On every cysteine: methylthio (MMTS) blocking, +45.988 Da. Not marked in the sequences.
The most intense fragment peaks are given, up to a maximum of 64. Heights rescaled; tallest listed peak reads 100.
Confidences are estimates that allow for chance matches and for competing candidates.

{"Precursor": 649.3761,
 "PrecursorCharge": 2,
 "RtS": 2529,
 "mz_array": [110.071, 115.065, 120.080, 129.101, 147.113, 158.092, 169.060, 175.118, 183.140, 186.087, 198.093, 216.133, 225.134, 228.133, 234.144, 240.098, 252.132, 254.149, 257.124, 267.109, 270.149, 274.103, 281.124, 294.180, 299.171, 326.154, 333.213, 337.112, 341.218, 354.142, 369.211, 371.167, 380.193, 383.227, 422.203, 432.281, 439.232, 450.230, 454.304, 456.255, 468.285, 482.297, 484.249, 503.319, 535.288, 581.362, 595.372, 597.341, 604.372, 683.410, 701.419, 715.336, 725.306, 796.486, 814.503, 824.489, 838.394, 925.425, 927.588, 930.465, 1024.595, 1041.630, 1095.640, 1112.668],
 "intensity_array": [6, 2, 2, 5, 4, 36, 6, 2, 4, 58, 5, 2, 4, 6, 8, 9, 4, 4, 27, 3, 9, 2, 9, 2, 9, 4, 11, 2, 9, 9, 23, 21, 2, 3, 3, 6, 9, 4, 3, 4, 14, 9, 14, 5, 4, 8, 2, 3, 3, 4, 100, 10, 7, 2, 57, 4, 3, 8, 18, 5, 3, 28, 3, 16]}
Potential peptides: {"NAANILPTAVVSK": "secure, 99%"}
Intensity explained: 78%
From protein: Vitellogenin (EOD39_12989, A0A662YPP2)
Residues: 649-661
Observed mass: 1296.738 Da
Explained peaks: 129.101 (y1-H2O), 147.113 (y1), 158.092 (a2), 169.060 (b2-NH3), 186.087 (b2), 216.133 (y2-H2O), 228.133 (NI internal), 234.144 (y2), 240.098 (b3-NH3), 257.124 (b3), 299.171 (ANI internal), 333.213 (y3), 341.218 (NIL internal), 354.142 (b4-NH3), 369.211 (PTAV internal), 371.167 (b4), 383.227 (LPTA internal), 432.281 (y4), 456.255 (a5), 468.285 (PTAVV internal), 484.249 (b5), 503.319 (y5), 597.341 (b6), 604.372 (y6), 683.410 (y7-H2O), 701.419 (y7), 796.486 (y8-H2O), 814.503 (y8), 927.588 (y9), 1024.595 (y10-NH3), 1041.630 (y10), 1095.640 (y11-NH3), 1112.668 (y11)

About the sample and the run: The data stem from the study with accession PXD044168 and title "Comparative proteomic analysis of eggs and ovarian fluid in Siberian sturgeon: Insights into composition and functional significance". Sample source (organism): Acipenser baerii. Comparative proteomic study of eggs and ovarian fluid collected from the same five hormonally stimulated Siberian sturgeon females in the spawning season. The aim was to characterise the protein composition of both materials and identify differentially abundant proteins and their functions. For digestion, trypsin was used. Acquisition was done on Orbitrap Exploris 480.